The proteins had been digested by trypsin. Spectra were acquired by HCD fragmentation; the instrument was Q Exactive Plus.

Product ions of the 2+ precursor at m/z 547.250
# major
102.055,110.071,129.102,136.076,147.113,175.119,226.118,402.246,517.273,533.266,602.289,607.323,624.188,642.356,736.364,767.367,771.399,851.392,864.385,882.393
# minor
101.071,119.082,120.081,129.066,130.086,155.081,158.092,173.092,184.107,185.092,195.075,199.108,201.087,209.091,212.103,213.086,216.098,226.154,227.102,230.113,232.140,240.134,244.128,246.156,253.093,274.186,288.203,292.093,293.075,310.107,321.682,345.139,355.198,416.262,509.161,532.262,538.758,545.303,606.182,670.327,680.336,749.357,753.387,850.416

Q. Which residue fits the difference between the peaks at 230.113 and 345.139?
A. For a gap of 115.026, the match is aspartate (D), with residue mass 115.027.

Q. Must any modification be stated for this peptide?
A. Modifications to report: none.

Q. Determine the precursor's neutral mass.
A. 1092.485 Da [(m/z − 1.00728) × 2].

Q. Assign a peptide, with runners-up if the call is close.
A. TQDFPESNR (98%)

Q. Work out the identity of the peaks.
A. 101.07 (immonium Q), 102.06 (immonium E), 120.08 (immonium F), 158.09 (y1-NH3), 175.12 (y1), 212.10 (b2-H2O), 213.09 (b2-NH3), 230.11 (b2), 345.14 (b3), 602.29 (y5), 749.36 (y6), 864.39 (y7)

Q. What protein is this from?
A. Fidgetin-like protein 1 (FIGNL1, Q6PIW4), residues 173 to 181.

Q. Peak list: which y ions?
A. y1, y5, y6 and y7.

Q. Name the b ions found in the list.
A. b2 and b3.